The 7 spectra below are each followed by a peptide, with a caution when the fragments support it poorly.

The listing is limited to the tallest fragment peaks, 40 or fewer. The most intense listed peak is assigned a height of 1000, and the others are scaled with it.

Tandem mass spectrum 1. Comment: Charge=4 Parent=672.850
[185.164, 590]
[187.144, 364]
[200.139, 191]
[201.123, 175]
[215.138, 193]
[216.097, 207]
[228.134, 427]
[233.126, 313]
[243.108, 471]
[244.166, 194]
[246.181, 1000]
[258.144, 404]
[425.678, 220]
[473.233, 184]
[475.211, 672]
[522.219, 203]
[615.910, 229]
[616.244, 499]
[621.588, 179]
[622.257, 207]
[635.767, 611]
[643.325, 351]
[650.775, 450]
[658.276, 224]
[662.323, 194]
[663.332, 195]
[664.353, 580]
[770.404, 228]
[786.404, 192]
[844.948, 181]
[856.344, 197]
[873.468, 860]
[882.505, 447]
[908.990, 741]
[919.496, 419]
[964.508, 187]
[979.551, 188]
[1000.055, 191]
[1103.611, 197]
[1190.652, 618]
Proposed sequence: GSTNLGVN[Deamidated]QAGFTLHSAIYAARPDVK, toss-up, 45%; alternatively GSTNLGVNQ[Deamidated]AGFTLHSAIYAARPDVK, long shot, 30%; alternatively GSTN[Deamidated]LGVNQAGFTLHSAIYAARPDVK, long shot, 5%; alternatively GSTNLGVNQAGFTLHSAIYAARPDVK at M+1, long shot, 5%
Precursor neutral mass: 2687.371 Da
Assigned peaks, taking the likeliest candidate:
ion	m/z
y2	246.18
y8	919.50
y10	1103.61
y11	1190.65
y12++	664.35
y15++	844.95
y16++	873.47
y17++	908.99
b5	473.23
y18-NH3++	964.51

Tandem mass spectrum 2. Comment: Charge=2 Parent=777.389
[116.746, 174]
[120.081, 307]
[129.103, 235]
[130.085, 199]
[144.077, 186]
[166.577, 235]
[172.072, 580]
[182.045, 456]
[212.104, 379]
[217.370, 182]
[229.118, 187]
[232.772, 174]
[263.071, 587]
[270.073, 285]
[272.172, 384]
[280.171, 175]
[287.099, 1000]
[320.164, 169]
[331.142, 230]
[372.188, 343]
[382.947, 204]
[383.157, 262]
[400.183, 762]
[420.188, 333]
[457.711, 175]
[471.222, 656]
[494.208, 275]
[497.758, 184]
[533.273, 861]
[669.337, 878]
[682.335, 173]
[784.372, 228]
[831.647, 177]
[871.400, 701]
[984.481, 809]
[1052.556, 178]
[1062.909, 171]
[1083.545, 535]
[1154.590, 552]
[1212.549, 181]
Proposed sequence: [Carbamyl]-QDIAVISDSYFPR, near certain, 99%
Theoretical neutral mass: 1552.7522 Da
Intensity explained: 64%
Precursor neutral mass: 1552.763 Da
Order taken from the database: S9-F11, P12-R13
Assigned peaks:
ion	m/z
y2	272.17
y5	669.34
y6	784.37
y7	871.40
y8	984.48
y9	1083.55
y10	1154.59
b1	172.07
b2	287.10
b3	400.18
b4	471.22
y9-H2O++	533.27
b2-NH3	270.07
b3-NH3	383.16
a1	144.08
a3	372.19
internal DI	229.12
imm(F)	120.08

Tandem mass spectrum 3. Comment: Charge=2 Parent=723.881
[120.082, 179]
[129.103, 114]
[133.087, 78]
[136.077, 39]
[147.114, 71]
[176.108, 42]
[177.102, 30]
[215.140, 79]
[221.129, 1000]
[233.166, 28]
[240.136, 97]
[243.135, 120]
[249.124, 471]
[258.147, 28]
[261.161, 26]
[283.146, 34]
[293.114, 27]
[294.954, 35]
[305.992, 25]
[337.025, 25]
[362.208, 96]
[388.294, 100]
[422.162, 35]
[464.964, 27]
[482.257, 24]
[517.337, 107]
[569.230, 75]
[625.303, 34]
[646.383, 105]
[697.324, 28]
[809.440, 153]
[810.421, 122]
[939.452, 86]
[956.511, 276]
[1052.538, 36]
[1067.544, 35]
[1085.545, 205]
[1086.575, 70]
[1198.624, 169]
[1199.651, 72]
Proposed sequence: TFLEFYEEKIK, near certain, 99%
Theoretical neutral mass: 1445.7442 Da
Intensity explained: 82%
Precursor neutral mass: 1445.747 Da
Order taken from the database: T1-F2, K9-I10
Assigned peaks:
ion	m/z
y1	147.11
y3	388.29
y4	517.34
y5	646.38
y6	809.44
y7	956.51
y8	1085.55
y9	1198.62
b2	249.12
b3	362.21
y1-H2O	129.10
y8-H2O	1067.54
a2	221.13
internal LE-CO	215.14
internal FL-CO	233.17
internal EK-H2O	240.14
internal LE	243.14
internal EK	258.15
internal FL	261.16
internal YE	293.11
internal EFYE	569.23
imm(F)	120.08
imm(Y)	136.08

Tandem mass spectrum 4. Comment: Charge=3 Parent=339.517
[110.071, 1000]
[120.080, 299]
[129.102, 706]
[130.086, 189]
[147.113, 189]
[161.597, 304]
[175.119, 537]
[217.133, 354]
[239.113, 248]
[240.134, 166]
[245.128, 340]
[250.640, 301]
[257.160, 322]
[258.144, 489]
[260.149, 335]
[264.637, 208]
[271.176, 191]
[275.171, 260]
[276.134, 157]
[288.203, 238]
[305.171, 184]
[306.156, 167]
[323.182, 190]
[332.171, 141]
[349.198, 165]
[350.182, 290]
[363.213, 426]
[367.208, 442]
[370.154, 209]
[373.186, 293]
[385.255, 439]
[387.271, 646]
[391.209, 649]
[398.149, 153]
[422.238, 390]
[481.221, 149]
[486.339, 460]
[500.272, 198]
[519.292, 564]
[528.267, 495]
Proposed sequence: KTHMPFQK, near certain, 99%
Theoretical neutral mass: 1015.5273 Da
Intensity explained: 47%
Precursor neutral mass: 1015.529 Da
Order taken from the database: K1-H3
Assigned peaks:
ion	m/z
y1	147.11
y2	275.17
y3	422.24
y4	519.29
y4++	260.15
b3	367.21
y1-H2O	129.10
y1-NH3	130.09
y2-H2O	257.16
y2-NH3	258.14
b3-H2O	349.20
b3-NH3	350.18
b4-NH3	481.22
internal THM	370.15
internal PFQ	373.19
imm(H)	110.07
imm(F)	120.08

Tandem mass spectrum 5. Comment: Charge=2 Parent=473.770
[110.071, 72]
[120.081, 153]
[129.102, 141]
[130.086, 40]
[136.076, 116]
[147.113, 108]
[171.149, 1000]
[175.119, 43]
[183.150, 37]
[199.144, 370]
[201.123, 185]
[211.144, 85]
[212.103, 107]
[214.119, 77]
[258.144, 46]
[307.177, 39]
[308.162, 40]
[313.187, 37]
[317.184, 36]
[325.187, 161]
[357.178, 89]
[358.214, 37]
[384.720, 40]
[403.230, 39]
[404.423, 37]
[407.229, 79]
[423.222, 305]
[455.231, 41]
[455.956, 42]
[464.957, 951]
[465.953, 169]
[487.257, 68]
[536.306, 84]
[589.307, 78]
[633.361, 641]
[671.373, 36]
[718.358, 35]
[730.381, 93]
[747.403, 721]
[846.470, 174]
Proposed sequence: VVNPLFEK at M+1, very likely, 90%
Theoretical neutral mass: 944.5331 Da
Intensity explained: 68%
Precursor neutral mass: 945.525 Da (M+1 peak)
Order taken from the database: F6-E7
Assigned peaks:
ion	m/z
y1	147.11
y3	423.22
y4	536.31
y5	633.36
y5++	317.18
y6	747.40
y7	846.47
b2	199.14
b3	313.19
y1-H2O	129.10
y1-NH3	130.09
y2-H2O	258.14
y6-NH3	730.38
a2	171.15
internal PL-CO	183.15
internal PL	211.14
internal NP	212.10
internal VN	214.12
internal NPL	325.19
internal PLF	358.21
internal PLFE	487.26
imm(F)	120.08

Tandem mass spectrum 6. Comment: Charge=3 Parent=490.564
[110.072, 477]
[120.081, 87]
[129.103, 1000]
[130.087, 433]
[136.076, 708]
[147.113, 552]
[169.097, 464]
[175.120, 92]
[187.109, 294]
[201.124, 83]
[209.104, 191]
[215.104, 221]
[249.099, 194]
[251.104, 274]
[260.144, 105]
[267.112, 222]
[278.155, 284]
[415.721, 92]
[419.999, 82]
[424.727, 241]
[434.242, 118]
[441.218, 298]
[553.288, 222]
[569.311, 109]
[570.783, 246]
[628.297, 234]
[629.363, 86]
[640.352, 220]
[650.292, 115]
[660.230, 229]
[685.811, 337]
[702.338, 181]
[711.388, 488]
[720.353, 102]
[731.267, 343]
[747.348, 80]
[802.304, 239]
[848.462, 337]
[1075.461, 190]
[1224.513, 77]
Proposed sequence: VDDYEHAAKYMK, near certain, 99%
Theoretical neutral mass: 1468.6657 Da
Intensity explained: 67%
Precursor neutral mass: 1468.670 Da
Order taken from the database: Y4-E5
Assigned peaks:
ion	m/z
y1	147.11
y2	278.16
y3	441.22
y4	569.31
y5	640.35
y6	711.39
y7++	424.73
y9++	570.78
y10++	628.30
y11++	685.81
b2	215.10
y1-H2O	129.10
y1-NH3	130.09
y2-H2O	260.14
a2	187.11
internal HA	209.10
internal EH-H2O	249.10
internal EH	267.11
internal AAKY	434.24
imm(H)	110.07
imm(Y)	136.08

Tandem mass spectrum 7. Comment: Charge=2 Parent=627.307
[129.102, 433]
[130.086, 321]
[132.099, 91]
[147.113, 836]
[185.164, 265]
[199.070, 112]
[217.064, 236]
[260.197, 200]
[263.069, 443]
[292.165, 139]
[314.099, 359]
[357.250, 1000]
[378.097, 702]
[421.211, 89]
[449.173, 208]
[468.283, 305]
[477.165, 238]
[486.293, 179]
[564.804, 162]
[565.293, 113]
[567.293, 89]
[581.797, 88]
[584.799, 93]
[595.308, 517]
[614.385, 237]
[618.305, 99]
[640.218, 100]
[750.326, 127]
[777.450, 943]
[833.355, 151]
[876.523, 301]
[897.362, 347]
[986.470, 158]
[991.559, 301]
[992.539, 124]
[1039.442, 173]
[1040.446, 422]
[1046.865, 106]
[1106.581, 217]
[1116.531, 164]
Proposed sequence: M[Oxidation]DDVYKEPLK, near certain, 99%
Theoretical neutral mass: 1252.6009 Da
Intensity explained: 74%
Precursor neutral mass: 1252.599 Da
Order taken from the database: none
Assigned peaks:
ion	m/z
y1	147.11
y2	260.20
y3	357.25
y4	486.29
y5	614.39
y6	777.45
y7	876.52
y9	1106.58
b2	263.07
b3	378.10
b4	477.17
b7	897.36
y1-H2O	129.10
y1-NH3	130.09
y4-H2O	468.28
b2-CH4SO	199.07
b3-CH4SO	314.10
a4	449.17
precursor-CH4SO++	595.31
precursor-H2O++	618.31
internal YK	292.17
internal YKE	421.21

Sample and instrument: The sample comes from Homo sapiens. Enzymatic digestion was performed using trypsin. Method used for fragmentation: HCD.